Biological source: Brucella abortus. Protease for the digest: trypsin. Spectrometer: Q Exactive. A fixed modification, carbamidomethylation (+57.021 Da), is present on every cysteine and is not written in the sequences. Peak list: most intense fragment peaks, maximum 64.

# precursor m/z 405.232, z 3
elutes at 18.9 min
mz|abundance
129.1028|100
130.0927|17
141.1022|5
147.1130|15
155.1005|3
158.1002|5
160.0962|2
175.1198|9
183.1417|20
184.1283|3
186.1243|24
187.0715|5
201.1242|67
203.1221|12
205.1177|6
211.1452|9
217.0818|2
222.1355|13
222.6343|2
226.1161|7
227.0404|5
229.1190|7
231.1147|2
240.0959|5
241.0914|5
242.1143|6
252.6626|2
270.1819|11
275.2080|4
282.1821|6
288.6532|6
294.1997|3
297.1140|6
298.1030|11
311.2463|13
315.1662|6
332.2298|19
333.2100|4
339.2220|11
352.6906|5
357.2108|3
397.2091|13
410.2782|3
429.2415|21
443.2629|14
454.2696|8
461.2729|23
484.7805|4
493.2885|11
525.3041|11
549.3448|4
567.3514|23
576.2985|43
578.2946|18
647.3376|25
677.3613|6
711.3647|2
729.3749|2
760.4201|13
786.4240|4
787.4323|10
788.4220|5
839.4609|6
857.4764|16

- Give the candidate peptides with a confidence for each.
  DLKPLADEGKK - 0.99

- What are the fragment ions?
  147.1130 y1
275.2080 y2
332.2298 y3
461.2729 y4
576.2985 y5
288.6532 y5++
647.3376 y6
760.4201 y7
857.4764 y8
429.2415 y8++
493.2885 y9++
229.1190 b2
357.2108 b3
454.2696 b4
567.3514 b5
129.1028 y1-H2O
443.2629 y4-H2O
222.1355 y4-H2O++
315.1662 y6-H2O++
839.4609 y8-H2O
484.7805 y9-NH3++
549.3448 b5-H2O
201.1242 a2
186.1243 int(GK)
187.0715 int(AD)
211.1452 int(PL)
282.1821 int(PLA)
397.2091 int(PLAD)
410.2782 int(KPLA)

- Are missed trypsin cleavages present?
  1, located after K10.

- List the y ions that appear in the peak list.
  y1, y2, y3, y4, y5, y6, y7, y8 and y9.

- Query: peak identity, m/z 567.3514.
  The identity of the m/z 567.3514 peak is b5: the first 5 residues (DLKPL), charge 1+.